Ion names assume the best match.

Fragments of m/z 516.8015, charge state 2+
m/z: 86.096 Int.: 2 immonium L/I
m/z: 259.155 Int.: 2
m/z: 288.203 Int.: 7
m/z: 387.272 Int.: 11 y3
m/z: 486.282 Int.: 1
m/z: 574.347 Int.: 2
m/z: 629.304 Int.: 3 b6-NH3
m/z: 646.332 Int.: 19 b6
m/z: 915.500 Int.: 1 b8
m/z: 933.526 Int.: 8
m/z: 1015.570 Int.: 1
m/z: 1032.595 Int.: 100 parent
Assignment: RFAGVDIRV - 0.90
Modifications: none
Formula: C46H77N15O12
Calculated monoisotopic mass: 1031.5876 Da
Mass error: +0.8 ppm
Share of listed intensity explained: 86%
Bonds covered: 2 of 8
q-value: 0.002
Protein: Small ribosomal subunit protein uS9 (RPS16, P62249)
Location: 62-70
Organism: Homo sapiens

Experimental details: organism=Homo sapiens. Protease: none. Recorded on Orbitrap Fusion.